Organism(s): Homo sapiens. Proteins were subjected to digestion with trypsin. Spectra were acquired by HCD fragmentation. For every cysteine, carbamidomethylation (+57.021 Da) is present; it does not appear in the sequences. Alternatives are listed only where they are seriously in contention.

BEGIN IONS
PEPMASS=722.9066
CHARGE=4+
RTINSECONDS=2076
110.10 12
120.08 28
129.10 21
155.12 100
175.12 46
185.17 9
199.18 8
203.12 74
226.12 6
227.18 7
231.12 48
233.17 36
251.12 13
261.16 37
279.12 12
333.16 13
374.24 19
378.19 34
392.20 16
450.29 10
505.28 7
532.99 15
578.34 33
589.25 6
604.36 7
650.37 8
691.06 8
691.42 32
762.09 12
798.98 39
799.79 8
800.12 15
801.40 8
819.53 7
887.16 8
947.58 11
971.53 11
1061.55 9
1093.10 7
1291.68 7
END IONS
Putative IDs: {"VMFLLVDKETDKRHVEQKIQFKR at M+1": "90%"}
Modifications: none
Molecular formula: C130H215N37O35S
Matched intensity: 74%
Backbone bonds with an ion: 13 of 22
Fragment annotation: 120.08 [immonium F] | 175.12 [y1] | 199.18 [internal LL-CO] | 203.12 [a2] | 227.18 [internal LL] | 231.12 [b2] | 233.17 [internal FL-CO] | 251.12 [internal MF-CO] | 261.16 [internal FL] | 279.12 [internal MF] | 374.24 [internal FLL] | 378.19 [b3] | 392.20 [internal MFL] | 450.29 [y3] | 505.28 [internal MFLL] | 532.99 [y12^3+] | 578.34 [y4] | 604.36 [b5] | 691.42 [y5] | 762.09 [y18^3+] | 798.98 [y12^2+] | 799.79 [y19^3+] | 800.12 [y19^3+ 13C] | 819.53 [y6] | 947.58 [y7] | 971.53 [y15^2+] | 1093.10 [y17^2+] | 1291.68 [b11]